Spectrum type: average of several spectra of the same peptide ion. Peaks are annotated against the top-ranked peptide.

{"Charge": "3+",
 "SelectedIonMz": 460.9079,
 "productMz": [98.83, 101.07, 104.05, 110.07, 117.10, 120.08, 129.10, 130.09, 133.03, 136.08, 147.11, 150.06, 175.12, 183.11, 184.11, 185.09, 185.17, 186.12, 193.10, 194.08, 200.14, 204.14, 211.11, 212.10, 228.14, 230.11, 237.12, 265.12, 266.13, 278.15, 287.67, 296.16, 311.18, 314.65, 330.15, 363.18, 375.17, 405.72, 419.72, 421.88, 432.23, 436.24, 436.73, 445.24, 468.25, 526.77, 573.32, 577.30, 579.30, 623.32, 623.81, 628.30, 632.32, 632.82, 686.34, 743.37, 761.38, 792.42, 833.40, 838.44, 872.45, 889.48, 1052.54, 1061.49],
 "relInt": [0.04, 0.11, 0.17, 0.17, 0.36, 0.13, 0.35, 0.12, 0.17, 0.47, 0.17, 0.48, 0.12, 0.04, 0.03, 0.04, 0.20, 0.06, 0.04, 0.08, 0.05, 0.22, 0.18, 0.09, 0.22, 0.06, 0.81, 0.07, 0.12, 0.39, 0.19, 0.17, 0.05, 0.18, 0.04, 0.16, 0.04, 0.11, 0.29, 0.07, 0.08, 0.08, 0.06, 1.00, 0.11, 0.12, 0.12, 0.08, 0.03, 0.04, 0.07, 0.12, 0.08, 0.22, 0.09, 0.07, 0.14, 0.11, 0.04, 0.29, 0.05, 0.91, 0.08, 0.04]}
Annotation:
101.07	imm Q
104.05	imm M
120.08	imm F
129.10	y1-18
130.09	y1-17
136.08	imm Y
147.11	y1
186.12	y2-18
200.14	a2
204.14	y2
211.11	b2-17
212.10	int. QT-18
228.14	b2
230.11	int. QT
237.12	int. TY-28
265.12	int. TY
311.18	int. PGR
432.23	y4
436.73	y8-17(2+)
445.24	y8(2+)
526.77	y9(2+)
577.30	y10(2+)
579.30	y5
632.32	y11-18(2+)
632.82	y11-17(2+)
686.34	int. PGRFPM
792.42	y7
872.45	y8-17
889.48	y8
1052.54	y9
ID: VQTYPGRFPMGK
Certainty: 0.99
Runners-up: none
Share of listed intensity explained: 57%
Bonds covered: 8 of 11
Residues whose order the peaks leave open: V1-Q2, G6-R7, P9-M10

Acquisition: Origin (species): Escherichia coli. MS2 fragmentation method: HCD.